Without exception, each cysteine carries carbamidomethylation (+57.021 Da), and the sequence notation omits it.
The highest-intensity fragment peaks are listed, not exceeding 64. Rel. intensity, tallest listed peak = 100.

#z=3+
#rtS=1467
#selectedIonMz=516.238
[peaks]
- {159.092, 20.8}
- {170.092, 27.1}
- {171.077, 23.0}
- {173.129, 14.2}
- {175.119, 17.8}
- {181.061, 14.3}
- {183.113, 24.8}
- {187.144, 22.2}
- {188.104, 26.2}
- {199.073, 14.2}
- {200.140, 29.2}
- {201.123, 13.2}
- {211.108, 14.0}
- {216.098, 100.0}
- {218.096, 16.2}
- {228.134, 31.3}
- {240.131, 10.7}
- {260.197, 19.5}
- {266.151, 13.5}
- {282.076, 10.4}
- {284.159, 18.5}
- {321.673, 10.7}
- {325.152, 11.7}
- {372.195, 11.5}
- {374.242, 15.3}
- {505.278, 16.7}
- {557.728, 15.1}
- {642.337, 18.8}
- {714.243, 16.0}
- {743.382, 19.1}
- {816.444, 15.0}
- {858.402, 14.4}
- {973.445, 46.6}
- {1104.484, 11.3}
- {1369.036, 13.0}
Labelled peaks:
188.104	a2
199.073	b2-NH3
200.140	internal NI-CO
216.098	b2
228.134	internal NI
260.197	y2
321.673	y5^2+
372.195	y6^2+
374.242	y3
505.278	y4
642.337	y5
743.382	y6
858.402	y7
973.445	y8
1104.484	y9
What it could be:
- TNINMDDTHMNIK (high, 99%)
Modifications: none | Monoisotopic mass: 1545.6916 Da | Backbone bonds with an ion: 9 of 12 | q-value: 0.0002 | Neutral mass: 1545.692 Da

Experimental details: Conditions of this sample: organism: Plasmodium falciparum. Enzyme used for proteolysis: trypsin. Fragmentation mode: HCD.